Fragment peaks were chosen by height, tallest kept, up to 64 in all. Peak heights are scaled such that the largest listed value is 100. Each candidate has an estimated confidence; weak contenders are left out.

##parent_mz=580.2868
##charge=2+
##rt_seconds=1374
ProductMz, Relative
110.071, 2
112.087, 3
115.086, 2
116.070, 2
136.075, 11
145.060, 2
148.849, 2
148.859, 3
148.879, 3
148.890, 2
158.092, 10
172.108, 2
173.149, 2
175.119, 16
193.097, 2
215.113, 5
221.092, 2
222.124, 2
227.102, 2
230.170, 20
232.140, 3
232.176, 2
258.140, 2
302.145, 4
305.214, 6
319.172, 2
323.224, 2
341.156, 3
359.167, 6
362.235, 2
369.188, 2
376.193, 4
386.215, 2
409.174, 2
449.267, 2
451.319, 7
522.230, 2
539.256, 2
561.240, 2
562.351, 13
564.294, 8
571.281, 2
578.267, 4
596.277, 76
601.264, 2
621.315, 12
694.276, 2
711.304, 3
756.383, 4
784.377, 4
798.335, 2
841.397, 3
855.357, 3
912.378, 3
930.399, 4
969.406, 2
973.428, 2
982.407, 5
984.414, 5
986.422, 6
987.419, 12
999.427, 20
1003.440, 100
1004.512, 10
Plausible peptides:
1) [+304.2071]-GSDGYGSGR (99%)
Modifications: a TMTpro tag on the N-terminus | Calculated mass: 1158.5590 Da | Precursor mass error: +0.0 ppm | Backbone bonds with an ion: 8 of 8 | Neutral mass: 1158.559 Da | Peptide ends: one end was not made by the enzyme
Matched peaks: 112.087 imm. R-NH3, 136.075 imm. Y, 145.060 internal GS, 158.092 y1-NH3, 175.119 y1, 193.097 internal GY-CO, 215.113 y2-NH3, 221.092 internal GY, 232.140 y2, 302.145 y3-NH3, 305.214 intact tag, 319.172 y3, 359.167 y4-NH3, 362.235 b1, 376.193 y4, 449.267 b2, 522.230 y5-NH3, 539.256 y5, 564.294 b3, 571.281 prec-H2O²⁺, 578.267 y6-H2O, 596.277 y6, 621.315 b4, 694.276 y7-NH3, 711.304 y7, 756.383 a5, 784.377 b5, 798.335 y8, 841.397 b6

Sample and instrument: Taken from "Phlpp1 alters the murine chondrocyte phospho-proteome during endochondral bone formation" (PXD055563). organism=Mus musculus. The sample: material: chondrocytes; extract: total protein (unenriched); fraction: 02. Enzyme used for proteolysis: trypsin. The spectra were recorded on Orbitrap Fusion Lumos.